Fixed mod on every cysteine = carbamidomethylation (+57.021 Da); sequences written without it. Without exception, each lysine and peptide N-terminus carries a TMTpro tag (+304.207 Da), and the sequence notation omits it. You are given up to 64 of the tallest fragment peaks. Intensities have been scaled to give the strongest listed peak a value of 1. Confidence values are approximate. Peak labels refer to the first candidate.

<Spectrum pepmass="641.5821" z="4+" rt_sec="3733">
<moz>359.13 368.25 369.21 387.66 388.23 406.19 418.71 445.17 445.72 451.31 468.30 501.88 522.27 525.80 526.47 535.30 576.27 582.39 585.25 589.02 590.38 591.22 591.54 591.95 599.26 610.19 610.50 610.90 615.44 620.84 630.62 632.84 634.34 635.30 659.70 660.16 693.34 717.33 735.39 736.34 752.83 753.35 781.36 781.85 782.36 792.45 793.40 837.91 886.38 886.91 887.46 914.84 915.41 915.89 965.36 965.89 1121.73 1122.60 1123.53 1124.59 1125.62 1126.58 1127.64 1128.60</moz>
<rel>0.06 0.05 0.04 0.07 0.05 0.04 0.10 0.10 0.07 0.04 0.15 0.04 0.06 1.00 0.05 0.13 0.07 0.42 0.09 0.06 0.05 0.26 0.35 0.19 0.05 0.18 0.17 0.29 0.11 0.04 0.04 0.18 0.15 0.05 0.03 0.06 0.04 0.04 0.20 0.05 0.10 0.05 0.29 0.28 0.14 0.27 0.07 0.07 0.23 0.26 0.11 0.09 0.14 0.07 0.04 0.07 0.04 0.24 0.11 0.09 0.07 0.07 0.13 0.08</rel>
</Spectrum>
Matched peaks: {"y5": 585.25, "y11 2+": 610.19, "y14 2+": 752.83, "y15 2+": 781.36, "y16 2+": 837.91, "y17 2+": 886.91, "y17 3+": 591.54, "y18 2+": 915.41, "y19 2+": 965.36, "b2": 535.30, "b3": 634.34, "b4": 735.39, "b5": 792.45, "b3 isotope": 635.30, "b4 isotope": 736.34}
Hits:
* TEVTGPLGADVHIGTPESEHGR, secure, 99%
Modified residues: only the fixed ones; Calculated mass: 2562.2999 Da; Matched intensity: 29%; Bond coverage: 9 of 21; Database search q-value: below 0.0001; Taxon: Streptomyces formicae; Residues whose order the peaks leave open: T1-E2, A9-V11, H12-E17, S18-R22

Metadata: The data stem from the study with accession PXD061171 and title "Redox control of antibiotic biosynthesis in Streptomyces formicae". Taxon: Streptomyces formicae. The sample: material: whole-cell biomass; medium: SFM agar; time: 5 days growth. Cleaved with trypsin. Spectra were acquired by CID fragmentation; the instrument was Orbitrap Eclipse. The fragment scans are low resolution (about ±0.5 m/z).